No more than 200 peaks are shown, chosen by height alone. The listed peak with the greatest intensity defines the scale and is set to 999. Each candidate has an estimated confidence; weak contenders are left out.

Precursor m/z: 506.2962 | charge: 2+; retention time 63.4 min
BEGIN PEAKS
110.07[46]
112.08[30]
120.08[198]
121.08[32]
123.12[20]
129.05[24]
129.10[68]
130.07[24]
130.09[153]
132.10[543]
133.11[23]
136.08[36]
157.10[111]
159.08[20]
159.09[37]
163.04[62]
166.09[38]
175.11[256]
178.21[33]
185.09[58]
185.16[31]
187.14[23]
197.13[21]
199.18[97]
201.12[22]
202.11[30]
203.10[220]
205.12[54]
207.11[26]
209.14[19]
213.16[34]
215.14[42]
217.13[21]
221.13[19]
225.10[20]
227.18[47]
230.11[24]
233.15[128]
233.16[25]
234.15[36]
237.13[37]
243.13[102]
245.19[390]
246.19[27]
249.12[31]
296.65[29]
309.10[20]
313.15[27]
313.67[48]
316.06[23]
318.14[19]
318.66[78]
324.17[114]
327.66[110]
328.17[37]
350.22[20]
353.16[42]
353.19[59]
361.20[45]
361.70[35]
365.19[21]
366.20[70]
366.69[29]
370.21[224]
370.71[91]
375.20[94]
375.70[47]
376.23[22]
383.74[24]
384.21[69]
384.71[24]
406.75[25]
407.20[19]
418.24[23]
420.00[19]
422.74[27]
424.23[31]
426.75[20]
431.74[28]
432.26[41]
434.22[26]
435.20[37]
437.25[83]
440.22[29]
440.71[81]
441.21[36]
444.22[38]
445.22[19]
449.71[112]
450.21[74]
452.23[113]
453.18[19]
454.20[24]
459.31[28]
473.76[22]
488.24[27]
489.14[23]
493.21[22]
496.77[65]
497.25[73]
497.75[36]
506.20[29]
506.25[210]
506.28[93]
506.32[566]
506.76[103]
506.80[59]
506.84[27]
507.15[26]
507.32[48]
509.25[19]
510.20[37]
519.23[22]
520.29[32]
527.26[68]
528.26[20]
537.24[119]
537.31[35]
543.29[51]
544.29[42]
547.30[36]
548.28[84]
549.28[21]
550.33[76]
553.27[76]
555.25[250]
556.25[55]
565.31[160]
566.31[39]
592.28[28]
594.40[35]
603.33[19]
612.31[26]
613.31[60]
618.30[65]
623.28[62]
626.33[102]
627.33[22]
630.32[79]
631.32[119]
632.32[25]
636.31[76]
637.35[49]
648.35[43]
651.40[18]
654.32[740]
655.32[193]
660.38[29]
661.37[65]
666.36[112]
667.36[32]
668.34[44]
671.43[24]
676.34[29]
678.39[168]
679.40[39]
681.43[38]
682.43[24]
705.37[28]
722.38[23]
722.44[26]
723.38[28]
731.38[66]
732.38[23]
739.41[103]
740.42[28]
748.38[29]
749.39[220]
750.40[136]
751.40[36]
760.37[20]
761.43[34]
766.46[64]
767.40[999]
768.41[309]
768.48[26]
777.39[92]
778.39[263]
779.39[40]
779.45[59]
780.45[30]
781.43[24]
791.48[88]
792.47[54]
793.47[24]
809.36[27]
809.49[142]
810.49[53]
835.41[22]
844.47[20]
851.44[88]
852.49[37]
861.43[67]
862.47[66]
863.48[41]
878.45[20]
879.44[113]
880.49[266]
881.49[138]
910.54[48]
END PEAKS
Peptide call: TTQSHVLLL - 99%
Formula: C45H78N12O14
Theoretical neutral mass: 1010.5760 Da
Matched intensity: 49%
Protein: Basement membrane-specific heparan sulfate proteoglycan core protein (HSPG2, P98160)
Organism: Homo sapiens
Measured neutral mass: 1010.578 Da
Explained peaks: 132.10 y1, 245.19 y2, 594.40 y5, 681.43 y6, 809.49 y7, 910.54 y8, 203.10 b2, 555.25 b5, 654.32 b6, 327.66 b6++, 767.40 b7, 384.21 b7++, 880.49 b8, 227.18 y2-H2O, 791.48 y7-H2O, 792.47 y7-NH3, 185.09 b2-H2O, 313.15 b3-H2O, 537.24 b5-H2O, 636.31 b6-H2O, 318.66 b6-H2O++, 749.39 b7-H2O, 375.20 b7-H2O++, 862.47 b8-H2O, 431.74 b8-H2O++, 175.11 a2, 527.26 a5, 626.33 a6, 739.41 a7, 852.49 a8, 185.16 internal-VL-CO, 209.14 internal-HV-CO, 213.16 internal-VL, 225.10 internal-SH, 230.11 internal-TQ, 237.13 internal-HV, 324.17 internal-SHV, 350.22 internal-HVL, 353.16 internal-QSH, 437.25 internal-SHVL, 452.23 internal-QSHV, 454.20 internal-TQSH, 110.07 H immonium, 133.11 y1 iso1, 246.19 y2 iso1, 328.17 b6++ iso1, 375.70 b7-H2O++ iso1, 384.71 b7++ iso1, 528.26 a5 iso1, 556.25 b5 iso1, 627.33 a6 iso1, 655.32 b6 iso1, 682.43 y6 iso1, 740.42 a7 iso1, 750.40 b7-H2O iso1, 751.40 b7-H2O iso2, 768.41 b7 iso1, 793.47 y7-NH3 iso1, 810.49 y7 iso1, 863.48 b8-H2O iso1, 881.49 b8 iso1

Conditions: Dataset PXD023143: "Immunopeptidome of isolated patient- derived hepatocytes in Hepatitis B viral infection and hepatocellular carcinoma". Species sampled: Homo sapiens. Sample preparation did not include digestion with a protease. These are HCD spectra acquired on Orbitrap Fusion Lumos.